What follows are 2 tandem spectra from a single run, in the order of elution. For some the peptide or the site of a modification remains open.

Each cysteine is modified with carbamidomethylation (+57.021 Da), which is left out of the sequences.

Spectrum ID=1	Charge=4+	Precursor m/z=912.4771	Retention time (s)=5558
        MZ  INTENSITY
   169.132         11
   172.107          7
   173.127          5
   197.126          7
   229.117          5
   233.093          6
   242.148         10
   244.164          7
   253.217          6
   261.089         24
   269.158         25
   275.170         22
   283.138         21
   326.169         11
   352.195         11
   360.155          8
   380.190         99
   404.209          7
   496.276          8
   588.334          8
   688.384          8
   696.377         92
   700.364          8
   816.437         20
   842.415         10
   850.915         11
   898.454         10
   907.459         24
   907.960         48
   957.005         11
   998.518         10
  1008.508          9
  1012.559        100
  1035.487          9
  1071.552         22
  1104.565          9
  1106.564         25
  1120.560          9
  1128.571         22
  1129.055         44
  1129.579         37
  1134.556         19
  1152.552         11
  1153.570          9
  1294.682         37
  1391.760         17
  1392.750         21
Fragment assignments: none made
Best match: unassigned

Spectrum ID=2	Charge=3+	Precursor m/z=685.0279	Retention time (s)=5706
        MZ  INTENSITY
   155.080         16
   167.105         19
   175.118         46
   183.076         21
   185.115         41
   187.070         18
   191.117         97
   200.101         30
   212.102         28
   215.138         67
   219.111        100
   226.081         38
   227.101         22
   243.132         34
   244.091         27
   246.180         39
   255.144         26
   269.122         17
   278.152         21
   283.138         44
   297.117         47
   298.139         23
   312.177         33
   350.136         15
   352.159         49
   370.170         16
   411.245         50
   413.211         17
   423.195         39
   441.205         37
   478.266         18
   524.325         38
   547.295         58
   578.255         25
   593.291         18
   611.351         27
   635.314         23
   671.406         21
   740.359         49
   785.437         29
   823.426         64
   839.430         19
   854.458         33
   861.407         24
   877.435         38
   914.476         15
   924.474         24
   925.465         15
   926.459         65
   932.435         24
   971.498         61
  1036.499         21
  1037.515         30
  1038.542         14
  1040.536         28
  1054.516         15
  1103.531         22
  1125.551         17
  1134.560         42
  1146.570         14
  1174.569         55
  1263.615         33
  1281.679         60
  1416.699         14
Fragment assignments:
y2 +VK	246.180
y5 +HLD	611.351
y7 +PD	823.426
y8 +T	924.474
y11 +PFL	1281.679
b2 +AF	219.111
a2	191.117
int(PGG)	212.102
int(PGGA)	283.138
int(PGGAS)	370.170
int(PGGASA)	441.205
int(PDHLD)	578.255
Best match: AFIPGGASAPFLTPDHLDVK
P(correct): 90%

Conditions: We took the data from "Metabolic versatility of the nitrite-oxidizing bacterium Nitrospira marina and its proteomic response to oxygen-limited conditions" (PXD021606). This sample is of Nitrospira marina Nb-295 origin. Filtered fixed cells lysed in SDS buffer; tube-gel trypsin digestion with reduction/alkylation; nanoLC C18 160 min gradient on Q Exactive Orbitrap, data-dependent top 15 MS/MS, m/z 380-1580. Sample conditions: strain: Nb-295; material: cells. Proteolysis: trypsin. Instrument of acquisition: Q Exactive.